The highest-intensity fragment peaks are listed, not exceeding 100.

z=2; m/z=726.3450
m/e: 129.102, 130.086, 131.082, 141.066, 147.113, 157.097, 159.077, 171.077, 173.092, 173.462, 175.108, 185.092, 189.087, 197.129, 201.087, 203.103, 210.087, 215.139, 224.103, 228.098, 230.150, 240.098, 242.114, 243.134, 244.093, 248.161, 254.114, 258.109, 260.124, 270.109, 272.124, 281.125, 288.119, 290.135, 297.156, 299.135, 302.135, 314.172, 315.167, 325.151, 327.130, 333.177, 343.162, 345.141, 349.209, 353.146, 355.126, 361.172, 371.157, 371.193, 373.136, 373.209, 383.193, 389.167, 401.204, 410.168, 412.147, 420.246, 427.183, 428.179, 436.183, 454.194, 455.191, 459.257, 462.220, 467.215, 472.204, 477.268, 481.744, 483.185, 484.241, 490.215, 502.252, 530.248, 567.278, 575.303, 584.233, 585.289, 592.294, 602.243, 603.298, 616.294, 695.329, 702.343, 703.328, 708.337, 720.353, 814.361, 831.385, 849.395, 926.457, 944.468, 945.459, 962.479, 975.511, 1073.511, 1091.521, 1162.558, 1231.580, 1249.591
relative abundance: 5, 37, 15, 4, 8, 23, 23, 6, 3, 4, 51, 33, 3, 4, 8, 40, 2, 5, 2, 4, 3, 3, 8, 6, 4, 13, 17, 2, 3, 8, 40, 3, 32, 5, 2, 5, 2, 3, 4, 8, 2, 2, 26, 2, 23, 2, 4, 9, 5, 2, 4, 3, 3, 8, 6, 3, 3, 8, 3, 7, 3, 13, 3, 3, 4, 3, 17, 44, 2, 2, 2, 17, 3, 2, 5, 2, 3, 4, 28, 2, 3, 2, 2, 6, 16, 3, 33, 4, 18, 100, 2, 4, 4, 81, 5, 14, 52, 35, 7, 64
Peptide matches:
- TTSAEIEQDGATTK, high
PTMs: none | Elemental formula: C58H98N16O27 | Monoisotopic mass: 1450.6787 Da | Precursor error: -2.3 ppm | Bond coverage: 12 of 13 | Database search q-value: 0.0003 | Neutral mass: 1450.675 Da | Residues the ladder does not order: none
Fragment ions: 849.395 -> y8; 962.479 -> y9; 1249.591 -> y12; 1091.521 -> y10; 175.108 -> a2; 477.268 -> y5; 203.103 -> b2; 272.124 -> b3-H2O; 130.086 -> y1-NH3; 1162.558 -> y11; 720.353 -> y7; 185.092 -> b2-H2O; 288.119 -> int(SAE); 592.294 -> y6; 343.162 -> b4-H2O; 159.077 -> int(SA); 349.209 -> y3; 831.385 -> y8-H2O; 472.204 -> b5-H2O; 490.215 -> b5; 703.328 -> y7-NH3; 131.082 -> int(SA-CO); 1073.511 -> y10-H2O; 248.161 -> y2; 361.172 -> b4; 147.113 -> y1; 242.114 -> int(TSA-H2O); 270.109 -> int(SAE-H2O); 201.087 -> int(AE); 389.167 -> int(TSAE); 420.246 -> y4; 1231.580 -> y12-H2O; 243.134 -> int(EI); 171.077 -> int(TS-H2O); 702.343 -> y7-H2O; 401.204 -> int(SAEI); 215.139 -> int(EI-CO); 290.135 -> b3; 129.102 -> y1-H2O; 945.459 -> y9-NH3; 585.289 -> b6-H2O; 462.220 -> a5; 244.093 -> int(QD); 141.066 -> int(SA-H2O); 944.468 -> y9-H2O; 355.126 -> int(EQD-H2O); 373.136 -> int(EQD); 260.124 -> int(TSA); 603.298 -> b6; 230.150 -> y2-H2O; 240.098 -> int(EQ-H2O); 459.257 -> y5-H2O; 173.092 -> int(AT); 314.172 -> int(AEI); 189.087 -> int(TS); 333.177 -> a4; 258.109 -> int(EQ); 481.744 -> y9^2+; 371.193 -> int(IEQ); 616.294 -> y12-H2O^2+; 575.303 -> a6; 345.141 -> int(DGAT)

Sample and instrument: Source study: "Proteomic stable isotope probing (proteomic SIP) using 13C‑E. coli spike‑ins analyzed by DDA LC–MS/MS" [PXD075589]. Protease for the digest: trypsin. MS instrument: Orbitrap Fusion | fragmentation: HCD.